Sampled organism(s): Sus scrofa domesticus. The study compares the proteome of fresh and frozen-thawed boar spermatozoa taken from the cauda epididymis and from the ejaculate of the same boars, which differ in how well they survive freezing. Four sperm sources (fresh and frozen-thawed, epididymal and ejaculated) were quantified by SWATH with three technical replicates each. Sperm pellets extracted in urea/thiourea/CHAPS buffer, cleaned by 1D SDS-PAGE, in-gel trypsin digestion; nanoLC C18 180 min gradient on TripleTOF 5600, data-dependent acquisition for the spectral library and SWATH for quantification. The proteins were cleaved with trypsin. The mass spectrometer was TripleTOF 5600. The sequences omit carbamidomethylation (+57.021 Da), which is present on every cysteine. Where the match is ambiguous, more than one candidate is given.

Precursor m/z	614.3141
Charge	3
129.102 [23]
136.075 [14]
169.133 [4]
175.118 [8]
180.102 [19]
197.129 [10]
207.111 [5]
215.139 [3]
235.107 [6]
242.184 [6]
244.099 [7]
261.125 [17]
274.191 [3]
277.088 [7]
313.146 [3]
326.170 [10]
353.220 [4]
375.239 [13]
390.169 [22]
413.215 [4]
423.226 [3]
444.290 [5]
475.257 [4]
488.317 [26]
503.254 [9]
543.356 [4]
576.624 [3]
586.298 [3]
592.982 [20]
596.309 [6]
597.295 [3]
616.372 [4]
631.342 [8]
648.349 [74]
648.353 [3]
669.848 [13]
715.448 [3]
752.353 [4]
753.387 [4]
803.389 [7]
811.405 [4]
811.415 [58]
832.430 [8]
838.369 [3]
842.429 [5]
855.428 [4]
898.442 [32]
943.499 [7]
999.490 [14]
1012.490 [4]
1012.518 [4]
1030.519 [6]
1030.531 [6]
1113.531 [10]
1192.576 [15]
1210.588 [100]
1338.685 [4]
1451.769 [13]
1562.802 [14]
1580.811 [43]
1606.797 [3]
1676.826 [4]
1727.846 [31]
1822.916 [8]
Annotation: y1 (175.12), y2 (274.19), y3 (375.24), y4 (488.32), y5 (648.35), y6 (811.42), y7 (898.44), y8 (999.49), y9 (1113.53), y10 (1210.59), y11 (1338.69), y11 2+ (669.85), y12 (1451.77), y13 (1580.81), y14 (1727.85), b2 (261.13), b3 (390.17), b4 (503.25), b5 (631.34), b7 (842.43), b8 (943.50), b9 (1030.52), b10 2+ (597.30), y10-H2O (1192.58), y13-H2O (1562.80), y14-H2O 2+ (855.43), b2-CH4SO (197.13), b3-CH4SO (326.17), b7-NH3 2+ (413.22), b9-H2O (1012.52), a4 (475.26), parent-CH4SO 3+ (592.98), int LT (215.14), imm Y (136.08)
Putative IDs:
1. LM(+15.99)ELKPNTSYCLTVR	high
Mods: oxidation on M2 | Chemical formula: C79H133N21O25S2 | Monoisotopic mass: 1839.9223 Da | Error: -1.0 ppm | Intensity explained: 78% | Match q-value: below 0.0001 | Measured neutral mass: 1839.920 Da | Residues whose order the peaks leave open: none